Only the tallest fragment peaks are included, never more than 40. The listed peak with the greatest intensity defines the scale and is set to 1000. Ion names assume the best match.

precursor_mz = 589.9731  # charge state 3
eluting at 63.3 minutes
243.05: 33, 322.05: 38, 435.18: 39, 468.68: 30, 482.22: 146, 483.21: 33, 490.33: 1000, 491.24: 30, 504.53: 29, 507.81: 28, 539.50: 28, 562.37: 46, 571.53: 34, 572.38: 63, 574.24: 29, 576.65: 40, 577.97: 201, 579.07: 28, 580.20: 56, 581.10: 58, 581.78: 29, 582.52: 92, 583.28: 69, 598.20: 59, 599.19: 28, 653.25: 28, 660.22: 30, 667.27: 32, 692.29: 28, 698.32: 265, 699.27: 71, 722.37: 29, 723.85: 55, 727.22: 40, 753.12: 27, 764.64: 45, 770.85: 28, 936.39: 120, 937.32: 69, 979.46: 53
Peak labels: y(2) = 322.05; y(3) = 435.18; y(4) = 598.20; y(5) = 727.22; b(6) = 653.25; b(12)(2+) = 667.27; b(13)(2+) = 723.85; y(4)-H2O = 580.20; y(4) 13C = 599.19
Peptide: FVVHGLTTGEQ[Deamidated]YIFR [highly likely]
Elemental formula: C83H122N20O23
Error: -1.0 ppm
Intensity explained: 12%
Neutral mass: 1766.897 Da

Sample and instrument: Protease used: trypsin. Fragmentation by CID. Low-resolution MS/MS; allow 0.5 m/z on fragment masses.